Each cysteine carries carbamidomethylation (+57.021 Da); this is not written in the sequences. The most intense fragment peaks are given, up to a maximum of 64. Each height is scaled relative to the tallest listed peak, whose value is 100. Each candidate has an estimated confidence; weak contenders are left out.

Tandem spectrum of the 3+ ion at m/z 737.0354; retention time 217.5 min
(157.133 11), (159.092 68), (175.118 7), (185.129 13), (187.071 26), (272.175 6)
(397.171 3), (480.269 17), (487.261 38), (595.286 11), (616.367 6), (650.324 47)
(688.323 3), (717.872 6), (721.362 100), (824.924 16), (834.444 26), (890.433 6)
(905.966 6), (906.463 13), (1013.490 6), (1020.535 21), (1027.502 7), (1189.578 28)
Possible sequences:
* TPAKFDTELADWIAYGASPR	probable, 90%
Molecular formula: C101H149N25O31
Calculated mass: 2208.0851 Da
Mass error: -0.3 ppm
Explained intensity: 84%
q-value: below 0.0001
From protein: ATPase (PP_2032, Q88LA3)
Residues: 235-254
Stretches of unproven order: T1-E8, L9-D11, G16-S18
What each peak is:
* 157.133 = LA-CO internal
* 159.092 = immonium W
* 175.118 = y1
* 185.129 = LA internal
* 187.071 = AD internal
* 272.175 = y2
* 487.261 = y5
* 595.286 = b11++
* 650.324 = y6
* 688.323 = b12++
* 721.362 = y7
* 834.444 = y8
* 890.433 = b8
* 1020.535 = y9
* 1189.578 = b11

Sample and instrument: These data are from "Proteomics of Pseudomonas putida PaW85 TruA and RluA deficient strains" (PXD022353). This one is from Pseudomonas putida KT2440. Conditions of this sample: strain: PaW85 (KT2440 isogenic); material: whole cells; genotype: rluA deletion; medium: M9 glucose + casamino acids; time: mid-log phase. Proteins were subjected to digestion with trypsin. Spectrometer: LTQ Orbitrap XL.